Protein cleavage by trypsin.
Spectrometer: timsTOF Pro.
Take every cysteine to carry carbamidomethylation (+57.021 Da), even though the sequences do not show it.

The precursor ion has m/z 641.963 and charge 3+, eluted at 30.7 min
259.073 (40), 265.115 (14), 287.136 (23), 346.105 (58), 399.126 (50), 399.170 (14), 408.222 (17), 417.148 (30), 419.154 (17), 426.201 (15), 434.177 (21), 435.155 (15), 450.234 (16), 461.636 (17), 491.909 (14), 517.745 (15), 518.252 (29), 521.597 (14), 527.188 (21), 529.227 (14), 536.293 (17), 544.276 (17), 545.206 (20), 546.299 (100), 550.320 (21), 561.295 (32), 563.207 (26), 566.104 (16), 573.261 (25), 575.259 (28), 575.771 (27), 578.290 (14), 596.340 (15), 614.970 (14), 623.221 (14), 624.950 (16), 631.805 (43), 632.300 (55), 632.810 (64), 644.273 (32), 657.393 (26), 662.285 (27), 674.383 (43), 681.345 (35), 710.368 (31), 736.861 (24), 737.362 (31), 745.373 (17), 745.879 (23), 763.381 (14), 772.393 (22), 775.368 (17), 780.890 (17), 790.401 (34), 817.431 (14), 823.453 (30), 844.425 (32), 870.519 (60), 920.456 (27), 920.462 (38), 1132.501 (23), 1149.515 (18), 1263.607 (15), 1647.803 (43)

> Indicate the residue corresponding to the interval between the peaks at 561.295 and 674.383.
The gap equals 113.088 and corresponds to leucine or isoleucine (L/I), which has a residue mass of 113.084.

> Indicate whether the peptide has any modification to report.
Yes, it carries oxidation on M2.

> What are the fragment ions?
259.073: b2-18; 287.136: y2-17; 346.105: b3-18; 417.148: b4-18; 435.155: b4; 517.745: y8^2+; 544.276: y4-17; 545.206: b5-18; 561.295: y4; 563.207: b5; 575.259: y9^2+; 631.805: y10^2+; 644.273: b6-18; 662.285: b6; 674.383: y5; 681.345: y11^2+; 736.861: y12-17^2+; 737.362: y12-17^2+ iso1; 745.373: y12^2+; 745.879: y12^2+ iso1; 772.393: y6-17; 775.368: b7; 780.890: y13^2+; 920.456: y7; 1132.501: y9-17; 1149.515: y9; 1647.803: y14

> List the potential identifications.
EM[Oxidation]SAQVLDNMDIEKER (very high, 99%)

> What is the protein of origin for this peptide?
Elongation factor 4 (lepA, B8H2Z7), residues 40 to 55.

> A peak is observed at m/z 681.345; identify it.
Peak at m/z 681.345, assigned y11^2+: the last 11 residues (VLDNMDIEKER), charge 2+.

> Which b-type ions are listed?
b4, b5, b6 and b7.

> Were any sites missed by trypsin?
Uncut after K14; total 1.